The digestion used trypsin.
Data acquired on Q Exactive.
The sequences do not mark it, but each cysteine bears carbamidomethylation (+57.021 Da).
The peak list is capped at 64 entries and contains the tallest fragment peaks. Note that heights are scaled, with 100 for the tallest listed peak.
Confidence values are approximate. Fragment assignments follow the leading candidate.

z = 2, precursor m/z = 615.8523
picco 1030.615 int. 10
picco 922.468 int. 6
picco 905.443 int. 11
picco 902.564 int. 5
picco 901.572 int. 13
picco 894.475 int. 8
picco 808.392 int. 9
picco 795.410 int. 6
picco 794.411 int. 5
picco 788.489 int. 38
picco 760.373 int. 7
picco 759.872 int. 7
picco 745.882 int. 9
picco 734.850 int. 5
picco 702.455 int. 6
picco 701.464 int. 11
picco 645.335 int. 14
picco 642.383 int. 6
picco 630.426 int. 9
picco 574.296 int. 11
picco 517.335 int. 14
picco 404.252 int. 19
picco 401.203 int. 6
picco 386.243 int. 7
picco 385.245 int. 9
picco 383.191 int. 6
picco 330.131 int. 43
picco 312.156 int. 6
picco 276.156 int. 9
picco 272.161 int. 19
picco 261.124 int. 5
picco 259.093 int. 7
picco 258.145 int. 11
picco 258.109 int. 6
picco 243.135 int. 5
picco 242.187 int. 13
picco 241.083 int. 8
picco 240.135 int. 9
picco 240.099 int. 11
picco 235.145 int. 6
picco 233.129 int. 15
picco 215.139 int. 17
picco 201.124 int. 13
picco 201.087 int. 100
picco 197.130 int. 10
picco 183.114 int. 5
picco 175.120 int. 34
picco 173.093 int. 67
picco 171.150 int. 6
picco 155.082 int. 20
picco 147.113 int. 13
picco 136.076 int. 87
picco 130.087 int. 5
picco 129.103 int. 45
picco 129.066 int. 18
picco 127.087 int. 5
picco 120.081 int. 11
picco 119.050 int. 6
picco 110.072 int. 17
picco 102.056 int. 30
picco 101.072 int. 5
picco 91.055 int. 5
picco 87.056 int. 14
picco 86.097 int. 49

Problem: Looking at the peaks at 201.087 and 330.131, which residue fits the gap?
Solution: Taking the difference yields 129.044, in agreement with glutamate (E), residue mass 129.043.

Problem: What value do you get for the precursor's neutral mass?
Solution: 1229.690 Da = 2 × (m/z − 1.00728).

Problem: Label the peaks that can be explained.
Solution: 86.097 -> imm. L/I | 102.056 -> imm. E | 129.103 -> y1-H2O | 130.087 -> y1-NH3 | 147.113 -> y1 | 173.093 -> a2 | 183.114 -> int. IS-H2O | 201.087 -> b2 | 201.124 -> int. IS | 215.139 -> int. EI-CO | 241.083 -> int. EE-H2O | 242.187 -> int. IK | 243.135 -> int. EI | 258.145 -> y2-H2O | 259.093 -> int. EE | 272.161 -> int. ISA | 276.156 -> y2 | 330.131 -> b3 | 385.245 -> int. ISAI | 386.243 -> y3-H2O | 401.203 -> int. EISA | 404.252 -> y3 | 517.335 -> y4 | 630.426 -> y5 | 701.464 -> y6 | 788.489 -> y7 | 901.572 -> y8 | 1030.615 -> y9

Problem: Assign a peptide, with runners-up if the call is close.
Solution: AEEISAIIKEK
Conf.: 0.99

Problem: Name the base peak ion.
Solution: The ion at m/z 201.087 is b2, corresponding to the first 2 residues (AE), charge 1+.

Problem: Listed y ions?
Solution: y1, y2, y3, y4, y5, y6, y7, y8 and y9.